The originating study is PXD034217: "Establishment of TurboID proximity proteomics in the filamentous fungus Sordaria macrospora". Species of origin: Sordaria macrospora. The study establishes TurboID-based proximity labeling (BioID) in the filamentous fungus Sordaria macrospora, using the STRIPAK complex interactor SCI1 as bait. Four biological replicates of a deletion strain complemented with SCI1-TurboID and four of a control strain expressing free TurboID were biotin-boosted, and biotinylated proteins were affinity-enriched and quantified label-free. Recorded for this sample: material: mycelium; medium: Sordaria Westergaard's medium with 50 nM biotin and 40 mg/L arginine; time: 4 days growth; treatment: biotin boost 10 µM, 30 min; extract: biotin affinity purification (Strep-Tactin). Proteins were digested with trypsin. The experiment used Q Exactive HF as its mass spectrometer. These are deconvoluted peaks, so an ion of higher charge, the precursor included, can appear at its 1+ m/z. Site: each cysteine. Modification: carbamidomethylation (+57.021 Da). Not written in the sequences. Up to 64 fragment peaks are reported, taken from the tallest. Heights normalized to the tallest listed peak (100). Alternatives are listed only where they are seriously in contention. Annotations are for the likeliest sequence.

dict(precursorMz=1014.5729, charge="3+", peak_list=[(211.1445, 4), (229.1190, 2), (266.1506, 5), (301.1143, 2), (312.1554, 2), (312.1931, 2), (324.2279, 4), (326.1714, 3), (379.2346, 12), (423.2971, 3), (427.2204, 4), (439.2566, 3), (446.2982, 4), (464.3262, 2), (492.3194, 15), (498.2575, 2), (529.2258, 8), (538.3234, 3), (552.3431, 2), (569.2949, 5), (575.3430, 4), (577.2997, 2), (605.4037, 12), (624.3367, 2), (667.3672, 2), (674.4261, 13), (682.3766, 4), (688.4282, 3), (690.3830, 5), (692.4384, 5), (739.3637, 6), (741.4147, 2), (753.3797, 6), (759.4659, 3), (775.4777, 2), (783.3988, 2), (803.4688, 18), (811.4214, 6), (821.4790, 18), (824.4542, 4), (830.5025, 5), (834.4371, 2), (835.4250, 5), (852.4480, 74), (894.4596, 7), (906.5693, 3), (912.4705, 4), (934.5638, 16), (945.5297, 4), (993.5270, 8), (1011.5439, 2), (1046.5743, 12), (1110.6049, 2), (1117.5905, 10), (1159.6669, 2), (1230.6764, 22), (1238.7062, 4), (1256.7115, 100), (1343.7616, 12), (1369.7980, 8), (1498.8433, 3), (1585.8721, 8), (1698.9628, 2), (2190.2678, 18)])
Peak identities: [(446.30, "y(4)"), (575.34, "y(5)"), (688.43, "y(6)"), (759.47, "y(7)"), (830.50, "y(8)"), (945.53, "y(9)"), (1046.57, "y(10)"), (1159.67, "y(11)"), (1256.71, "y(12)"), (1369.80, "y(13)"), (1498.84, "y(14)"), (1585.87, "y(15)"), (1698.96, "y(16)"), (2190.27, "y(21)"), (229.12, "b(2)"), (529.23, "b(5)"), (739.36, "b(7)"), (852.45, "b(8)"), (1117.59, "b(11)"), (1230.68, "b(12)"), (1343.76, "b(13)"), (1238.71, "y(12)-H2O"), (741.41, "y(14)-NH3^2"), (834.44, "b(8)-H2O"), (835.43, "b(8)-NH3"), (824.45, "a(8)"), (211.14, "int(PL)"), (266.15, "int(PPA)"), (301.11, "int(GQD)"), (312.19, "int(PIT)"), (324.23, "int(PLI)"), (326.17, "int(DPL)"), (379.23, "int(IPPA)"), (427.22, "int(SEIP)"), (439.26, "int(DPLI)"), (492.32, "int(PPALL)"), (498.26, "int(PITDA)"), (569.29, "int(PITDAA)"), (605.40, "int(PPALLI)")]
Hits:
1) VEGQDPLIPPALLISEIPITDAALETVVK 99%
Chemical formula: C139H233N31O44; Calculated mass: 3040.6948 Da; Explained intensity: 74%; Bonds covered: 19 of 28; Source protein: Phospho-2-dehydro-3-deoxyheptonate aldolase (SMACR_03269, A0A8S9A1B4); Neutral mass: 3040.697 Da; Order taken from the database: V1-E2, G3-D5, P6-L7, P9-A11, T26-K29